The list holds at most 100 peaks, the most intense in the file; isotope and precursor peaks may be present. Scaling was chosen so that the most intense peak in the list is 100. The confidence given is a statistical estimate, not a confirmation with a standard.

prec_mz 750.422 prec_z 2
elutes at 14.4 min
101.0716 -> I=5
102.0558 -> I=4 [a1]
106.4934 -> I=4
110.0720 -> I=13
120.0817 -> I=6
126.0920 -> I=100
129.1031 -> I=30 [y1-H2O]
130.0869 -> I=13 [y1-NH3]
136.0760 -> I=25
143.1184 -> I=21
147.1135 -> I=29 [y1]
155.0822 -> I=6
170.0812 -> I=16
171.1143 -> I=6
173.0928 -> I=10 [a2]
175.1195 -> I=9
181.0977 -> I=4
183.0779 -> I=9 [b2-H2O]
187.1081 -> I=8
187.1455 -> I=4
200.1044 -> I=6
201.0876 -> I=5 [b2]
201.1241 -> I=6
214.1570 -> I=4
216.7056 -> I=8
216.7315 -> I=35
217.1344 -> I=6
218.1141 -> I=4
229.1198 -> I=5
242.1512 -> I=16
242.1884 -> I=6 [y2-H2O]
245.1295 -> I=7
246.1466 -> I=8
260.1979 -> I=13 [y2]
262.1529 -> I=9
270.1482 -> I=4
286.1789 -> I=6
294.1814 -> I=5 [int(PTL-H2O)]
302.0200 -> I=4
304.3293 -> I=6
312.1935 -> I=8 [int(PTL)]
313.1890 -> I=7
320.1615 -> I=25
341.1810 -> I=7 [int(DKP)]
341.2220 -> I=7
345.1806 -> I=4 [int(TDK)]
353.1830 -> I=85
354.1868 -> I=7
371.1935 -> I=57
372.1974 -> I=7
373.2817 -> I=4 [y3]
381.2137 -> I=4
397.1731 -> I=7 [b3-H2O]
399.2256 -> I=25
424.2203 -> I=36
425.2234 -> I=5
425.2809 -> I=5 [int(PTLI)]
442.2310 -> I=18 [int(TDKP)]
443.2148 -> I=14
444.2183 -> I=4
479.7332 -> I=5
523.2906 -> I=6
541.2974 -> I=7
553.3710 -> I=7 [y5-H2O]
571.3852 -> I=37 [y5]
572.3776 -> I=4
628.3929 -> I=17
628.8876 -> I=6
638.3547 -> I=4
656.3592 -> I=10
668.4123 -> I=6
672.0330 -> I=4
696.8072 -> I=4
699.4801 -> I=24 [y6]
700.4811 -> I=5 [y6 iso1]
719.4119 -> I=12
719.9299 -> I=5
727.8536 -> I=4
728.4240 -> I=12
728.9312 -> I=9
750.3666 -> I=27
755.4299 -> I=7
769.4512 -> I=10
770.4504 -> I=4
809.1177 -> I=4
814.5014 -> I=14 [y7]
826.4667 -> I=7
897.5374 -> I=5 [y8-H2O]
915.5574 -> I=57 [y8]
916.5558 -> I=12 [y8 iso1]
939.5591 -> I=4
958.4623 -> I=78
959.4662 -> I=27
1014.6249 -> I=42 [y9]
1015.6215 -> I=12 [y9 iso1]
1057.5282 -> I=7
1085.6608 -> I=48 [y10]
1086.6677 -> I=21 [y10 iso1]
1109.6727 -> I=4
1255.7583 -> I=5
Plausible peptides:
1. EAK(+86.00)AVTDKPTLIK - almost certain
Formula: C66H114N16O23
Monoisotopic mass: 1498.8243 Da
Matched intensity: 33%
Backbone bonds with an ion: 10 of 12
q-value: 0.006
Precursor neutral mass: 1498.829 Da

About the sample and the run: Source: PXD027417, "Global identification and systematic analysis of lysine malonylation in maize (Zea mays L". The sample derives from Zea mays. Experimental condition: strain: Qingnong-11; material: young leaves; time: four-leaf stage; setting: greenhouse, 25 °C; extract: anti-malonyllysine antibody enrichment of tryptic peptides. enzyme=trypsin. MS instrument: Q Exactive Plus | fragmentation: HCD.